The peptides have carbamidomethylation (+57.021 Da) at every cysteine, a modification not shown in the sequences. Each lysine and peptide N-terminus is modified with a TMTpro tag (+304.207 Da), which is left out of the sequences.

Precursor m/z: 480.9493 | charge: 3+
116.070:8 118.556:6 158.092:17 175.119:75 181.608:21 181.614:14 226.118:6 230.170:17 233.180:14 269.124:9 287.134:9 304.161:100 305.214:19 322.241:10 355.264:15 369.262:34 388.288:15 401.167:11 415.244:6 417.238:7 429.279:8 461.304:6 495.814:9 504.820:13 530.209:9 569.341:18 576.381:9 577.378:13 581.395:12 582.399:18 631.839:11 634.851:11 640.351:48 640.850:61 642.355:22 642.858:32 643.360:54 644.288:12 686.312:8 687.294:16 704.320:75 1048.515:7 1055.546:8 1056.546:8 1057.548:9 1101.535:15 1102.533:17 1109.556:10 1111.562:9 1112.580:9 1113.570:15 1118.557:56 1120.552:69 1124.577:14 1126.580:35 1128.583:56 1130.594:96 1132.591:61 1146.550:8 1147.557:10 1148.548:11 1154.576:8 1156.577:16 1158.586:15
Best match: KPSSEER
Est. probability: 98%
Lower-ranked matches: none in contention
Modified residues: only the fixed ones; Share of listed intensity explained: 29%; Backbone bonds with an ion: 5 of 6; Protein's organism: Homo sapiens
Explained peaks:
175.119,y1
304.161,y2
704.320,y6
369.262,b1^2
461.304,b3^2
504.820,b4^2
569.341,b5^2
158.092,y1-NH3
287.134,y2-NH3
686.312,y6-H2O
687.294,y6-NH3
495.814,b4-H2O^2
401.167,internal PSSE
530.209,internal PSSEE
305.214,tag ion

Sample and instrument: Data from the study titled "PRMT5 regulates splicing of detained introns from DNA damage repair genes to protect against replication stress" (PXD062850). The sample is from Homo sapiens. Enzymatic digestion was performed using trypsin. Peptides were fragmented with HCD and the spectra were recorded on Orbitrap Eclipse.